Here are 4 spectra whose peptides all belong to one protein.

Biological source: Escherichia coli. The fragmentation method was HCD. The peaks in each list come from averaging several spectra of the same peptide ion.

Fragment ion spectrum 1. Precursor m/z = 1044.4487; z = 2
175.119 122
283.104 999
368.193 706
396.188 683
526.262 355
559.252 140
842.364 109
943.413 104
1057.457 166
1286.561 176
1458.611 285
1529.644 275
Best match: Q[-17.0265]GNLYAGDTQNTNSDSYTR - 99%
Peaks accounted for:
y1+ 175.119
y4+ 526.262
y7+ 842.364
y8+ 943.413
y9+ 1057.457
y11+ 1286.561
y13+ 1458.611
y14+ 1529.644
b3+ 283.104
b4+ 396.188
b5+ 559.252
a4+ 368.193

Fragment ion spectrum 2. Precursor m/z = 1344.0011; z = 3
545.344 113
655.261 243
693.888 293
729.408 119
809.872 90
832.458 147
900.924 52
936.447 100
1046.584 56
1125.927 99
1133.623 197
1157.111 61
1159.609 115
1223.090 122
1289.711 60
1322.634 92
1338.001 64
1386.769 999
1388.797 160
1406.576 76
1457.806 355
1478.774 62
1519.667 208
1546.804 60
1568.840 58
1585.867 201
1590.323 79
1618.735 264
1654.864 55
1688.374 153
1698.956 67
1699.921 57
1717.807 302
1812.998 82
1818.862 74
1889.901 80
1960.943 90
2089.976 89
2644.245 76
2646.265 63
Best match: Q[-17.0265]EPTDTPVSHDDTIVVTAAEQNLQAPGVSTITADEIRK - 99%
Peaks accounted for:
y4+ 545.344
y7+ 832.458
y9+ 1046.584
y10+ 1133.623
y12+ 1289.711
y13+ 1386.769
y13++ 693.888
y14+ 1457.806
y14++ 729.408
y15+ 1585.867
y16+ 1698.956
y17+ 1812.998
y22++ 1157.111
y29++ 1546.804
y30++ 1590.323
y32++ 1688.374
b6+ 655.261
b13+ 1406.576
b14+ 1519.667
b15+ 1618.735
b15++ 809.872
b16+ 1717.807
b17+ 1818.862
b18+ 1889.901
b19+ 1960.943
b20+ 2089.976
b23++ 1223.090
b25+ 2644.245
b25++ 1322.634
y15-NH3+ 1568.840
b17-H2O++ 900.924
b18-H2O++ 936.447
prec-H2O+++ 1338.001

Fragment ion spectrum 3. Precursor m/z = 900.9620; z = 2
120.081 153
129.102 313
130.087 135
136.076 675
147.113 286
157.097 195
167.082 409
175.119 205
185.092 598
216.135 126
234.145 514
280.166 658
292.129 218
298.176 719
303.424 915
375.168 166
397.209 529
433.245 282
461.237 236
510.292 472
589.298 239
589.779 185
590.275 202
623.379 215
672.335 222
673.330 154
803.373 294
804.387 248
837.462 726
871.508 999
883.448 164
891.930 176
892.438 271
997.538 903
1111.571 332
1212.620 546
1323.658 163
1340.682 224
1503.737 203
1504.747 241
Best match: PSLYQTNPNYILYSK - 99%
Peaks accounted for:
y1+ 147.113
y2+ 234.145
y3+ 397.209
y4+ 510.292
y5+ 623.379
y8+ 997.538
y9+ 1111.571
y10+ 1212.620
y11+ 1340.682
y12+ 1503.737
b2+ 185.092
b3+ 298.176
b4+ 461.237
b5+ 589.298
b7+ 804.387
y1-H2O+ 129.102
y1-NH3+ 130.087
y2-H2O+ 216.135
y11-NH3+ 1323.658
b2-H2O+ 167.082
b3-H2O+ 280.166
b6-H2O+ 672.335
a2+ 157.097
a4+ 433.245
YQ internal 292.129
PNY internal 375.168
immonium Y 136.076
b6-H2O+ iso1 673.330
y12+ iso1 1504.747

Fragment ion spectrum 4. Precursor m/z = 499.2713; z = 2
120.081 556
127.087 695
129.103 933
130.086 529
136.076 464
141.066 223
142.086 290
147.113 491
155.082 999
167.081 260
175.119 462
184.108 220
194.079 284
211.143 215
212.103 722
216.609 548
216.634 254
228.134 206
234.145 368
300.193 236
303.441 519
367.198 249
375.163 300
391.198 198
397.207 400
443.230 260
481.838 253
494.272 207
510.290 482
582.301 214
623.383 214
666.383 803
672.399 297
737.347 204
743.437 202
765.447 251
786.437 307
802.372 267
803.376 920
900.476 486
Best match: PNYILYSK - 99%
Peaks accounted for:
y1+ 147.113
y2+ 234.145
y3+ 397.207
y4+ 510.290
y5+ 623.383
y6+ 786.437
y7+ 900.476
b2+ 212.103
b3+ 375.163
y1-H2O+ 129.103
y1-NH3+ 130.086
a2+ 184.108
NYI internal 391.198
immonium Y 136.076

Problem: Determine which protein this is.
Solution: Ferrienterobactin receptor (fepA, P05825).

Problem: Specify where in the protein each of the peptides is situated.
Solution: QEPTDTPVSHDDTIVVTAAEQNLQAPGVSTITADEIRK (23-60), QGNLYAGDTQNTNSDSYTR (278-296), PSLYQTNPNYILYSK (491-505), PNYILYSK (498-505).

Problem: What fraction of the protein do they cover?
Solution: 10% (72 of 746 residues).